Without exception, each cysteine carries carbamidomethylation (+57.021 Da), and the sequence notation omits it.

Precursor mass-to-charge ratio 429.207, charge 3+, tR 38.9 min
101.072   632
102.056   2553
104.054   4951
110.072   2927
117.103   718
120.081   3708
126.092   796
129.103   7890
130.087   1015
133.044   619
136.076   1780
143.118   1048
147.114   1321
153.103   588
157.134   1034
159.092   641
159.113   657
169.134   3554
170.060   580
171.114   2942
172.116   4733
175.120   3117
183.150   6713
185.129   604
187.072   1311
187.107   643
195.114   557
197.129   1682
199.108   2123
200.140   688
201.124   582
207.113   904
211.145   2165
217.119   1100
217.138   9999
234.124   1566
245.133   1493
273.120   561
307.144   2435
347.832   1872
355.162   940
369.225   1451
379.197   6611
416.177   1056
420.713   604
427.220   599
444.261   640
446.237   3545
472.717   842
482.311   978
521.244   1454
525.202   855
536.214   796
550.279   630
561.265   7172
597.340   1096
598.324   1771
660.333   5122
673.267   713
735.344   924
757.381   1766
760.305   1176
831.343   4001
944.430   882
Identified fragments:
147.11,y1 +K
307.14,y2 +C
536.21,y4 +ND
673.27,y5 +H
760.31,y6 +S
831.34,y7 +A
416.18,y7²⁺
944.43,y8 +I
472.72,y8²⁺
521.24,y9²⁺ +P
347.83,y9³⁺
245.13,b2 +ML
129.10,y1-H2O
130.09,y1-NH3
217.14,a2
104.05,imm M
110.07,imm H
133.04,imm C(cam)
Plausible peptides: {"MLPIASHNDCK": "99%"}
Theoretical neutral mass: 1284.5955 Da | Explained intensity: 35% | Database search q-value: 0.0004 | Protein match: Peptidase S1 domain-containing protein (NEMVEDRAFT_v1g124772, A7SNF5) | Protein positions: 162-172 | Organism: Nematostella vectensis | Stretches of unproven order: M1-L2, N8-D9

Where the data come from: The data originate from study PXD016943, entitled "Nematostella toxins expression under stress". Sample organism: Nematostella vectensis. The sample: material: whole polyps (3 females pooled); strain: North Carolina population; treatment: control (20 °C, normal conditions). Enzyme: trypsin. Mass spectrometer Q Exactive, fragmentation HCD.